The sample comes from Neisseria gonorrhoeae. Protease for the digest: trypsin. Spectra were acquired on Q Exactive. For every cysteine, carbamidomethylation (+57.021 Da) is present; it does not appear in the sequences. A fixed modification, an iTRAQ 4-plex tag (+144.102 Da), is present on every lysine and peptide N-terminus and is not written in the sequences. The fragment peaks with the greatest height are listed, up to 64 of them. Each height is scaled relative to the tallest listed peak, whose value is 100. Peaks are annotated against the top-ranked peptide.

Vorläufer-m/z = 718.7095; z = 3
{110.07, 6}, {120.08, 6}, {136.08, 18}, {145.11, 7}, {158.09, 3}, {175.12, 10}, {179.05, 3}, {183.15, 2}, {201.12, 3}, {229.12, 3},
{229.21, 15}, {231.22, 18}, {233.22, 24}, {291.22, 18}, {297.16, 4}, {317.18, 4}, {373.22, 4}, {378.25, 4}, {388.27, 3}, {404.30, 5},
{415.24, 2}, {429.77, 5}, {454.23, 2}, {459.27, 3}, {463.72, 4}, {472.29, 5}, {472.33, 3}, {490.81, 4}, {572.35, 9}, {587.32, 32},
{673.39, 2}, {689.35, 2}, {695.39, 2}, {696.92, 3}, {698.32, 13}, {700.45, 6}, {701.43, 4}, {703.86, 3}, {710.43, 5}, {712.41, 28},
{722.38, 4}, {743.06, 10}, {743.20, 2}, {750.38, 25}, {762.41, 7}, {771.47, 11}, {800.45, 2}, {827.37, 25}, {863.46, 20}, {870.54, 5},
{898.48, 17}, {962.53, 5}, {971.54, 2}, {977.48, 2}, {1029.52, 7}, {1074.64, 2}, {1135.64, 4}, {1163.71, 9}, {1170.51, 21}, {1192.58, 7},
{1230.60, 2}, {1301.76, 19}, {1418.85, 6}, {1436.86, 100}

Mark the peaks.
  175.12 y1 +R
  712.41 y6
  898.48 y8 +GE
  1029.52 y9 +M
  1192.58 y10 +Y
  373.22 b2 +DL
  472.29 b3 +V
  587.32 b4 +N[Deamidated]
  750.38 b5 +Y
  863.46 b6 +L
  962.53 b7 +V
  158.09 y1-NH3
  695.39 y6-NH3
  722.38 a5
  297.16 internal-PAQ
  136.08 imm Y
  145.11 whole tag

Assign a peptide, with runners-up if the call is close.
DLVN[Deamidated]YLVYMGEPAQLQR
ID confidence: 0.99
Alternatives: nothing close

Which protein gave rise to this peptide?
Cytochrome c1 (E8M63_05360, A0AAX2TQB1), residues 220 to 236 (other genes whose proteins hold it: 2).

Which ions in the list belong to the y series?
y1, y6, y8, y9 and y10.

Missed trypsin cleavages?
Zero.